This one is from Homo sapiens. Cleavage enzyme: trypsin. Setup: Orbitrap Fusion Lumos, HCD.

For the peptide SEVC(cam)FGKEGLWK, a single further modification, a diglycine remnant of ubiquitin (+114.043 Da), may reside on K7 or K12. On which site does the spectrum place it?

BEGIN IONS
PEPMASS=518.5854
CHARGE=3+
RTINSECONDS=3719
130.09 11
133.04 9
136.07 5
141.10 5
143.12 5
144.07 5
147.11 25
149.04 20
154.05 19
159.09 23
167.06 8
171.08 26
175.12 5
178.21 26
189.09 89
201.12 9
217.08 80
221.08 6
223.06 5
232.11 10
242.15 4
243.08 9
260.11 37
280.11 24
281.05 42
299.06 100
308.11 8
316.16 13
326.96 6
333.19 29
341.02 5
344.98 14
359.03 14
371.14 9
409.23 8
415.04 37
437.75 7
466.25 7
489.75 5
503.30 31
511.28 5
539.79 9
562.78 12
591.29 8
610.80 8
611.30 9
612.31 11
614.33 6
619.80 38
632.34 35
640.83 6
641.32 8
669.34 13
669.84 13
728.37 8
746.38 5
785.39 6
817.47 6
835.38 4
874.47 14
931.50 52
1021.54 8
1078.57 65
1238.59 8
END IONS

The evidence from y2+ at 333.19, y4+ at 503.30 and y5+ at 632.34 fits K7 and not K12. K7 is the modified position, so the peptide reads SEVC(cam)FGK(gg)EGLWK.

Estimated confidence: 0.99
What each peak is: {"y1-NH3+": 130.09, "immonium C(cam)": 133.04, "y1+": 147.11, "immonium W": 159.09, "a2+": 189.09, "b2+": 217.08, "VC(cam)-CO internal": 232.11, "VC(cam) internal": 260.11, "C(cam)F-CO internal": 280.11, "C(cam)F internal": 308.11, "y2+": 333.19, "y6++": 437.75, "y7++": 466.25, "y4+": 503.30, "y8++": 539.79, "y9-H2O++": 610.80, "y9-NH3++": 611.30, "y5-H2O+": 614.33, "y9++": 619.80, "y5+": 632.34, "y10++": 669.34, "y10++ isotope": 669.84, "y6+": 874.47, "y7+": 931.50, "y8+": 1078.57, "y9+": 1238.59}